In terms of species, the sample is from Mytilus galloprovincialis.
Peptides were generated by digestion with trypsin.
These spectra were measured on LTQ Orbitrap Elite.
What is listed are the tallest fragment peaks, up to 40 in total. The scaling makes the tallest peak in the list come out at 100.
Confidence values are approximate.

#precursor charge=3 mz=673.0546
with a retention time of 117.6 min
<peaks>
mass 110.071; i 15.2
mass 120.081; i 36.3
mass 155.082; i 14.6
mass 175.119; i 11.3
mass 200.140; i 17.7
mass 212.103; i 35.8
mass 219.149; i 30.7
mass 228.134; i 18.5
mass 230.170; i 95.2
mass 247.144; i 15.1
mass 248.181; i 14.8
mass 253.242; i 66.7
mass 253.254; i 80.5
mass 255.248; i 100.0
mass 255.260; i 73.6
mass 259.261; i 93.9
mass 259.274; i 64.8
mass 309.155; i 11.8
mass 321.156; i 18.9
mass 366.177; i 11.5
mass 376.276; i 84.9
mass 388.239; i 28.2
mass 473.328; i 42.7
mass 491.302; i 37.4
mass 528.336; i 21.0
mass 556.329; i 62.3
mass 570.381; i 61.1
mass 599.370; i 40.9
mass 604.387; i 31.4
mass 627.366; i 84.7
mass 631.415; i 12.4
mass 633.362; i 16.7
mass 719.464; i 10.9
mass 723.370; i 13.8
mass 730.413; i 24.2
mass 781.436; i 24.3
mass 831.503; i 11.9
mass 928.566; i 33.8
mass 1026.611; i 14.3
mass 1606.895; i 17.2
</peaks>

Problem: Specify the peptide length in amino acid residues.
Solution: 16 residues long.

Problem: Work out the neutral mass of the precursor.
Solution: Take the m/z, subtract 1.00728, multiply what remains by 3, and you get 2016.142 Da.

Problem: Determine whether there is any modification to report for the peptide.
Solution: Yes, specifically a TMT 6/10/11-plex tag on the N-terminus and a TMT 6/10/11-plex tag on K16.

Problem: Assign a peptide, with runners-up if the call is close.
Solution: [+229.1629]-GTPAAPGPNPPNLLDK[+229.1629]
Confidence in the match: confident, 99%

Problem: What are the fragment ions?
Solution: y1 = 376.276, y2 = 491.302, y3 = 604.387, y6 = 928.566, b2 = 388.239, b4 = 556.329, b5 = 627.366, b7 = 781.436, a4 = 528.336, a5 = 599.370, PNP internal = 309.155, PGPN internal = 366.177, tag ion = 230.170

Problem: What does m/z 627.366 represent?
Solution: The peak at m/z 627.366 comes from b5, that is, the first 5 residues (GTPAA), charge 1+.

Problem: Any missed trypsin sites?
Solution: Missed sites: 0.

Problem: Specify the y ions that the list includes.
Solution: y1, y2, y3 and y6.

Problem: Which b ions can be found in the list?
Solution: b2, b4, b5 and b7.